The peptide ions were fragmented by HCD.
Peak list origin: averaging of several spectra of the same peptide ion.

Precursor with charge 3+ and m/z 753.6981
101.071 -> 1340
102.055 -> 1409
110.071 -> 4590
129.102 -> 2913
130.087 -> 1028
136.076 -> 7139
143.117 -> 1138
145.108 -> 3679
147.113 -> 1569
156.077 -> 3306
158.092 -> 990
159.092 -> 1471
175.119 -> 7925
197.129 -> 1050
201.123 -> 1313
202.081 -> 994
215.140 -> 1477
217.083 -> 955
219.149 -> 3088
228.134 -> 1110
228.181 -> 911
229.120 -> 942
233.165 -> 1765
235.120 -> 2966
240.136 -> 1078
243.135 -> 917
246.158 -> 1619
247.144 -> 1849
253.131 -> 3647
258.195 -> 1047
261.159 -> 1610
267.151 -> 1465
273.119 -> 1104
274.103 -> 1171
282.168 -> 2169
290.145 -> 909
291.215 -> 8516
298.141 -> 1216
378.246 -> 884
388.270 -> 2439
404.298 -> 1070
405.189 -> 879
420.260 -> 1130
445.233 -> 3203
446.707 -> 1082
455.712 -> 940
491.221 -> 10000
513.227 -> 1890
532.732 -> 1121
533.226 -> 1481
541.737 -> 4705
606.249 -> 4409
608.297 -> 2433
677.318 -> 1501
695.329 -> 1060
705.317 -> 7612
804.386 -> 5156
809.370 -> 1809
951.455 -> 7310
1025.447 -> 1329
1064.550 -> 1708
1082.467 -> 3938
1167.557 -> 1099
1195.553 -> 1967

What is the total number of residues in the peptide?
18 amino acid residues.

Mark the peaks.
[(175.119, "y1 +R"), (290.145, "y2 +D"), (491.221, "y4 +SN"), (606.249, "y5 +D"), (705.317, "y6 +V"), (804.386, "y7 +V"), (951.455, "y8 +F"), (282.168, "b1 +(+144.10)-H"), (445.233, "b2 +Y"), (608.297, "b3 +Y"), (695.329, "b4 +S"), (809.370, "b5 +N"), (405.189, "b5++"), (455.712, "b6++ +T"), (1025.447, "b7 +D"), (513.227, "b7++"), (1082.467, "b8 +G"), (541.737, "b8++"), (1195.553, "b9 +L"), (158.092, "y1-NH3"), (273.119, "y2-NH3"), (677.318, "b4-H2O"), (446.707, "b6-H2O++"), (532.732, "b8-H2O++"), (533.226, "b8-NH3++"), (1167.557, "a9"), (202.081, "internal SN"), (217.083, "internal TD"), (219.149, "internal FV-CO"), (233.165, "internal IF-CO"), (247.144, "internal FV"), (261.159, "internal IF"), (274.103, "internal TDG"), (110.071, "Imm-H"), (136.076, "Imm-Y"), (145.108, "whole tag")]

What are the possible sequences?
#1 (+144.10)-HYYSNTDGLIFVVDSNDR [99%]

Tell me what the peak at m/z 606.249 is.
Peak m/z 606.249 -> y5: the last 5 residues (DSNDR), charge 1+.

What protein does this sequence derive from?
ADP-ribosylation factor 1 (ARF1, Q7KQL3), residues 80 to 97.

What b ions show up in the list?
b1, b2, b3, b4, b5, b6, b7, b8 and b9.

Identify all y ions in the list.
y1, y2, y4, y5, y6, y7 and y8.